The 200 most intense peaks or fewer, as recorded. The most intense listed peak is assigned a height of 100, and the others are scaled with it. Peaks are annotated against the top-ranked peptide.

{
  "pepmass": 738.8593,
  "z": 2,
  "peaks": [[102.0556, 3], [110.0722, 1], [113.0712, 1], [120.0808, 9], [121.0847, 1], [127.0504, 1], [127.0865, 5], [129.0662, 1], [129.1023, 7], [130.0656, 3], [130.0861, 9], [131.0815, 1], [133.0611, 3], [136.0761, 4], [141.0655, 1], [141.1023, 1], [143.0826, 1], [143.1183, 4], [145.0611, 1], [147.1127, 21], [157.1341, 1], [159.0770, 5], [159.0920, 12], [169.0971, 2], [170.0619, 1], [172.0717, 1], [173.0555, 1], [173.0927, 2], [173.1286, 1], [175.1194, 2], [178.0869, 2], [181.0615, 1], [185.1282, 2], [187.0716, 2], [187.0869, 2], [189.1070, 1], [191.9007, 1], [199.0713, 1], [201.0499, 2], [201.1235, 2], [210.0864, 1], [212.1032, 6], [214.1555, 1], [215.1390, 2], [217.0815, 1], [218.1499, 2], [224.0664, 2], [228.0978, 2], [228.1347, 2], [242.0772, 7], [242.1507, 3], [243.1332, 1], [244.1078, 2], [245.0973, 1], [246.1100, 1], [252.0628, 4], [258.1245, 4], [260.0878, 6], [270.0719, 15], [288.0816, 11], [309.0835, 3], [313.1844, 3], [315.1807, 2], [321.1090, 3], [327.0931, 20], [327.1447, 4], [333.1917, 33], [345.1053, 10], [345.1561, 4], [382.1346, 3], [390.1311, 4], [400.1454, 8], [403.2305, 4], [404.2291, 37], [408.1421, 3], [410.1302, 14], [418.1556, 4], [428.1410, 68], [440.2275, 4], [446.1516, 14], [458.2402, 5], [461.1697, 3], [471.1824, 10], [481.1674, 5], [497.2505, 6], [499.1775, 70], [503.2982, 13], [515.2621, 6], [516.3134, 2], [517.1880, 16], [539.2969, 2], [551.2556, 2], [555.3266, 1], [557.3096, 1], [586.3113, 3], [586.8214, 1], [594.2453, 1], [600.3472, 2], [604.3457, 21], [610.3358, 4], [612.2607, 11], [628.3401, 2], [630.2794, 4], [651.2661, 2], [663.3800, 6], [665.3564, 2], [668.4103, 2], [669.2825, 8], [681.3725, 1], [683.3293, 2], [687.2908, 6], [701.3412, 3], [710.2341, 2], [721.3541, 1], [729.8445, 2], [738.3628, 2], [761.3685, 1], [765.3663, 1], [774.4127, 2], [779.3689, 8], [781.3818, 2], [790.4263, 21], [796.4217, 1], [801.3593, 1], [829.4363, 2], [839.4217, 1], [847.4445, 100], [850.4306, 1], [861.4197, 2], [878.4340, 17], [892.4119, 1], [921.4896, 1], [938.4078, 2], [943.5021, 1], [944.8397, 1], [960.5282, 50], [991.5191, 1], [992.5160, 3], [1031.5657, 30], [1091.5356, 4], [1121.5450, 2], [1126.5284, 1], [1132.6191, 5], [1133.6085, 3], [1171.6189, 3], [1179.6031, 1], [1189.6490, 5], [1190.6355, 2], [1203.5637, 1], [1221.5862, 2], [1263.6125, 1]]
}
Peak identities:
404.2291 y3
147.1127 y1
159.0920 Imm-W
130.0861 y1-NH3
129.1023 y1-H2O
159.0770 b1
345.1561 b2
327.1447 b2-H2O
201.1235 y2-NH3
218.1499 y2
131.0815 a1
Best candidate: (cam)-TWGDLGLTGDWAK, probability 0.70
Neutral mass: 1475.704 Da

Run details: Sample from Pseudomonas aeruginosa BWHPSA046. Recorded for this sample: strain: PAO1; material: total cell lysate; extract: streptavidin enrichment of desthiobiotin-clicked proteins. Digestion: trypsin. The peptides were measured on Q Exactive Plus. Multiply charged fragments may be listed at their singly charged m/z, since the data were charge-deconvoluted.